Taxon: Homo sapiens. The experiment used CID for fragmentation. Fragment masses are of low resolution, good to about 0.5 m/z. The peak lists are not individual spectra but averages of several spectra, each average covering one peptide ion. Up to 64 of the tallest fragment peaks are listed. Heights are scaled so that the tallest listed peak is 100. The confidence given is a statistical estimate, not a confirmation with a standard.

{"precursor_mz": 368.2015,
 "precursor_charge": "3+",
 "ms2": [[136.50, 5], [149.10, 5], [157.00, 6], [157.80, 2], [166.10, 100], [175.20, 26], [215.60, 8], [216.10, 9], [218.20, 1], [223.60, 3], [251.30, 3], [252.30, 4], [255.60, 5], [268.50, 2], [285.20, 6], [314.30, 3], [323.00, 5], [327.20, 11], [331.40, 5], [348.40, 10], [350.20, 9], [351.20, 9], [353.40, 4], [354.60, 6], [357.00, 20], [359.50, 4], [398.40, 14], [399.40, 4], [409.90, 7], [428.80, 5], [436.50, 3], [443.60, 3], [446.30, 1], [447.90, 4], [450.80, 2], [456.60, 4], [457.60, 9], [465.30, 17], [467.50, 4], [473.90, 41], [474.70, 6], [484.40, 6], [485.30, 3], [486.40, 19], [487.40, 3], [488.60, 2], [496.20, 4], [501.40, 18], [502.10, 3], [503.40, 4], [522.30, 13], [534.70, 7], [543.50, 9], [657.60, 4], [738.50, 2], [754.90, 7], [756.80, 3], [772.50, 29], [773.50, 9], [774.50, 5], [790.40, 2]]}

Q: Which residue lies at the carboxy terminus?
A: Arginine [R].

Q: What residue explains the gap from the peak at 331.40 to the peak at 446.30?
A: The interval measures 114.90 and matches aspartate (D), residue mass 115.03.

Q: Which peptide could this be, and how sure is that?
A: RQICVGDRR
Probability: 0.99

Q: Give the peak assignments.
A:
- y2 2+, 166.10
- y8 2+, 473.90
- b7, 772.50
- y1, 175.20
- b4, 501.40
- b3, 398.40
- b7 M+1, 773.50
- y7 2+, 409.90
- b2, 285.20
- y2, 331.40
- b3 M+1, 399.40
- y4, 503.40
- b6, 657.60
- y6 2+, 353.40
- y4 2+, 252.30
- b4 2+, 251.30
- y2-NH3, 314.30
- y3, 446.30

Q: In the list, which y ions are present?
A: y1, y2, y3, y4, y6, y7 and y8.

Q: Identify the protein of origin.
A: Cathepsin G (CTSG, P08311), residues 183 to 191.

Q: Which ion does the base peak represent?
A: m/z 166.10 is identified as y2 2+, representing the last 2 residues (RR), charge 2+.